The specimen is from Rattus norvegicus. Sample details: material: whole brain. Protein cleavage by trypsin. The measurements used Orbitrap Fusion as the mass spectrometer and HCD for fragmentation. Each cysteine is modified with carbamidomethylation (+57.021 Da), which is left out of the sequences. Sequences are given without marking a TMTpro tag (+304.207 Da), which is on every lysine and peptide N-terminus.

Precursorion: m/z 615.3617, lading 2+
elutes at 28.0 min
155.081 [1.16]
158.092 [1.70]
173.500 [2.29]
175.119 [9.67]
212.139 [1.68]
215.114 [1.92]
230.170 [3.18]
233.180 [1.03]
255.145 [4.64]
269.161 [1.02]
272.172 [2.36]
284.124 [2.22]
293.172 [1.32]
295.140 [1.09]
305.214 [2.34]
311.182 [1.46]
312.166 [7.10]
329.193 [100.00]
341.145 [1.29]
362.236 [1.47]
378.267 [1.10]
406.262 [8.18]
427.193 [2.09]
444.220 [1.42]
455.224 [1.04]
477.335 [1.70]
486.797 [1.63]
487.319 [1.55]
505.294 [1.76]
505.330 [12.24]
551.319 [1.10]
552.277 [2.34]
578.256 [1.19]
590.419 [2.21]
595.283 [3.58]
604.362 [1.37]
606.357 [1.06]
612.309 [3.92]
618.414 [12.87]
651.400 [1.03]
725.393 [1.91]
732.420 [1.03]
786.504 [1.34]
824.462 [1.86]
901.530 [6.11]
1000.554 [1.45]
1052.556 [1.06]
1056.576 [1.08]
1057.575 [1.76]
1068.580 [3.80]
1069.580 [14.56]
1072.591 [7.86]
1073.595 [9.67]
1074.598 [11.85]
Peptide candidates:
1. TVLPADGPR | high, 99%
Mods: only the fixed ones | Theoretical neutral mass: 1228.7100 Da | Mass error: -1.0 ppm | Matched intensity: 71% | Bonds covered: 7 of 8
Identified fragments:
- 155.081: int GP
- 158.092: y1-NH3
- 175.119: y1
- 255.145: y2-NH3
- 272.172: y2
- 284.124: int PAD
- 305.214: tag ion
- 311.182: y3-H2O
- 312.166: y3-NH3
- 329.193: y3
- 341.145: int PADG
- 378.267: a1
- 406.262: b1
- 427.193: y4-NH3
- 444.220: y4
- 477.335: a2
- 487.319: b2-H2O
- 505.330: b2
- 590.419: a3
- 595.283: y6-NH3
- 606.357: parent-H2O++
- 612.309: y6
- 618.414: b3
- 725.393: y7
- 786.504: b5
- 824.462: y8
- 901.530: b6